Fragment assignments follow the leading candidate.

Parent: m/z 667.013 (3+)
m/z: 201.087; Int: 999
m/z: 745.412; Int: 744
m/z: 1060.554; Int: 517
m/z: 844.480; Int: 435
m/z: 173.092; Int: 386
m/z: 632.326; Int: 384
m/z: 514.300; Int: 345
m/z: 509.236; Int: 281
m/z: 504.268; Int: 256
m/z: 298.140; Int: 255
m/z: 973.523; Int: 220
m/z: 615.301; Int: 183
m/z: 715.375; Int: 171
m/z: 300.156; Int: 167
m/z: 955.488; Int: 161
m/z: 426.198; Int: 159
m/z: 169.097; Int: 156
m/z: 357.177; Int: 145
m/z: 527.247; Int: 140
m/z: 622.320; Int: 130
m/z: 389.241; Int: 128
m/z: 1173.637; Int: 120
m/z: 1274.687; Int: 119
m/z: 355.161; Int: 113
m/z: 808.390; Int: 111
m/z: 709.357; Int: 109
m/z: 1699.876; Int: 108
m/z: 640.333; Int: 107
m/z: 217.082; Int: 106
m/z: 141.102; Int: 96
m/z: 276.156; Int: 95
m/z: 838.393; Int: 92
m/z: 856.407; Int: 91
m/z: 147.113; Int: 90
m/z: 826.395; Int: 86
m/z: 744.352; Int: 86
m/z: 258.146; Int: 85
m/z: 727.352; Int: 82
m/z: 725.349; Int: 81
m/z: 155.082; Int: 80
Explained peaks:
internal-PA-CO	141.102
y(1)	147.113
internal-PA	169.097
a(2)	173.092
b(2)	201.087
internal-SE	217.082
y(2)-H2O	258.146
y(2)	276.156
internal-PAE	298.140
b(3)	300.156
internal-PAEG	355.161
internal-IQD	357.177
y(3)	389.241
internal-PAEGA	426.198
y(4)	504.268
internal-PAEGAT	527.247
y(5)-NH3	615.301
y(5)	632.326
b(8)	725.349
y(6)	745.412
b(9)-H2O	808.390
b(9)	826.395
y(7)	844.480
y(18)-H2O^2+	955.488
y(8)	973.523
y(9)	1060.554
y(10)	1173.637
y(11)	1274.687
y(16)	1699.876
Interpretation: AEVPAEGATLSEVIQDLEK
P(correct): 99%
Other contenders: none found
Modifications: none | Elemental formula: C86H143N21O33 | Monoisotopic mass: 1998.0157 Da | Bond coverage: 13 of 18 | Protein match: Sulfur carrier protein CysO (cysO1, A0ABY3Z2F5) | Order not shown by the fragments: A1-E2, P4-A8

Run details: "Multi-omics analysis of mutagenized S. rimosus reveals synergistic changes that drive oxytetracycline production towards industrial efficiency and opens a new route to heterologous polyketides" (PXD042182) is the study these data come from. The sample originates from Streptomyces rimosus subsp. rimosus. The sample: material: cells. Protein digestion was performed with trypsin. Mass spectrometer: Q Exactive HF. The peak lists were processed by MaxQuant, which moves fragments of known charge to their 1+ m/z.